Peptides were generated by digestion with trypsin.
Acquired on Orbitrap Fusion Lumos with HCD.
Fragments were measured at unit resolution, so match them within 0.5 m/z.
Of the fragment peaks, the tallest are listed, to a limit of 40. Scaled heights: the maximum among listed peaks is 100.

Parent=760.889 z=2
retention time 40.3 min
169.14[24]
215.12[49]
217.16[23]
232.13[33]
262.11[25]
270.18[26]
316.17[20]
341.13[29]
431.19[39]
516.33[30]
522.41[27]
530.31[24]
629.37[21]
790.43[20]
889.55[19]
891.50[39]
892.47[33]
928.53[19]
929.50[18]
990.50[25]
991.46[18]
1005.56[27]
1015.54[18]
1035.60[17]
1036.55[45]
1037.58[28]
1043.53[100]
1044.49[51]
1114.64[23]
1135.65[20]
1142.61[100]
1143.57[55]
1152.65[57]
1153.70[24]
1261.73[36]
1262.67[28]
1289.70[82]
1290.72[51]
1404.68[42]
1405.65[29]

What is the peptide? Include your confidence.
1. DGPVFLREEVFNV | 0.99

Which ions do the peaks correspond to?
215.12 [y2-NH3], 232.13 [y2], 270.18 [b3], 341.13 [a4], 516.33 [b5], 522.41 [b9(2+)], 629.37 [b6], 892.47 [y7], 1005.56 [y8], 1015.54 [a9], 1043.53 [b9], 1044.49 [b9 13C], 1114.64 [a10], 1135.65 [y9-NH3], 1142.61 [b10], 1143.57 [b10 13C], 1152.65 [y9], 1153.70 [y9 13C], 1289.70 [b11], 1290.72 [b11 13C]

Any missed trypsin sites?
1 missed, following R7.

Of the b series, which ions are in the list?
b3, b5, b6, b9, b10 and b11.

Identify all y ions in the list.
y2, y7, y8 and y9.